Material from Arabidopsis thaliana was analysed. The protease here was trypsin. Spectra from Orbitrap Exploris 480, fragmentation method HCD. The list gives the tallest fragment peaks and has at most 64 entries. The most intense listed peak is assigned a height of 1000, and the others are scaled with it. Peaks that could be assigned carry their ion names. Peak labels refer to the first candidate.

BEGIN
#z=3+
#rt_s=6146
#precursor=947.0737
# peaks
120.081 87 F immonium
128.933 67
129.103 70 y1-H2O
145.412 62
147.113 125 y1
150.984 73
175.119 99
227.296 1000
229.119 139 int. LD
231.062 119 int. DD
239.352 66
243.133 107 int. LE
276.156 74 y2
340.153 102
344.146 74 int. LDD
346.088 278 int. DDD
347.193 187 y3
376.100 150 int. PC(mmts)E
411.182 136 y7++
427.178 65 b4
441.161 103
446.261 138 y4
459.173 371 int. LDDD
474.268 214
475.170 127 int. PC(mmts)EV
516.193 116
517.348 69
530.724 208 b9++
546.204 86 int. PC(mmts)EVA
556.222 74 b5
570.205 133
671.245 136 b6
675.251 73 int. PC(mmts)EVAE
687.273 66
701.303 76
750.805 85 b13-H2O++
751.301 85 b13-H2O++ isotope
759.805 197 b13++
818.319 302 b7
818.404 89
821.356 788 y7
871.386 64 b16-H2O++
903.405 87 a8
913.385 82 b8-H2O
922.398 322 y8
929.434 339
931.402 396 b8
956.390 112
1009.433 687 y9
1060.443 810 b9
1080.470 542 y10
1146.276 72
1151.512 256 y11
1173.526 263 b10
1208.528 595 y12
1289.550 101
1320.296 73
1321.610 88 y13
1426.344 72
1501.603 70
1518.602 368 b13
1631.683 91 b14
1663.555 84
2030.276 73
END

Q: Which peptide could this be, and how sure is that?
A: MSAHEDFLELDDDLGAASTPC(mmts)EVAEK (prob. 99%)

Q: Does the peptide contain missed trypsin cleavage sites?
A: Missed cleavages: none.

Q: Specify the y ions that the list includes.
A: y1, y2, y3, y4, y7, y8, y9, y10, y11, y12 and y13.

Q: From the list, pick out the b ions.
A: b4, b5, b6, b7, b8, b9, b10, b13 and b14.

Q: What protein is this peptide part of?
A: Nuclear pore complex protein NUP1 (NUP1, Q9CAF4), residues 546 to 571 (other genes whose proteins hold it: 2).